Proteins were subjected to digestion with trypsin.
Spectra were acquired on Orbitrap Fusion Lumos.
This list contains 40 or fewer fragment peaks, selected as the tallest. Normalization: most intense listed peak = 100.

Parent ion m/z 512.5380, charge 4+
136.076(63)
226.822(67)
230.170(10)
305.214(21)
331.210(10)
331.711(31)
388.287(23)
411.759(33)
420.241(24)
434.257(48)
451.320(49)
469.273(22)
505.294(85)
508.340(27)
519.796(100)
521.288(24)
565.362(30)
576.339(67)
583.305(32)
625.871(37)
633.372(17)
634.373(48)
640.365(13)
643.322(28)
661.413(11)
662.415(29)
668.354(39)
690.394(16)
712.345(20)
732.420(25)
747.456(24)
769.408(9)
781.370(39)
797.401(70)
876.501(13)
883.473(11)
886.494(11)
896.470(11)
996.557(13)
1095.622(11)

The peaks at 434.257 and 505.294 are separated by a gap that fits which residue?
The distance between the peaks is 71.037, which fits the residue mass of alanine (A), 71.037.

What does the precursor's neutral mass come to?
A neutral mass of 2046.123 Da follows from (m/z − 1.00728) × 4.

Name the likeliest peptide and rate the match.
[+304.2071]-EAYEVLTDSQK[+304.2071]R (0.99)

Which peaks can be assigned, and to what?
411.759 = y4^2 | 469.273 = y5^2 | 519.796 = y6^2 | 576.339 = y7^2 | 625.871 = y8^2 | 690.394 = y9^2 | 434.257 = b1 | 505.294 = b2 | 668.354 = b3 | 797.401 = b4 | 896.470 = b5 | 640.365 = a3 | 769.408 = a4 | 136.076 = immonium Y | 305.214 = cleaved tag

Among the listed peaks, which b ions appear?
b1, b2, b3, b4 and b5.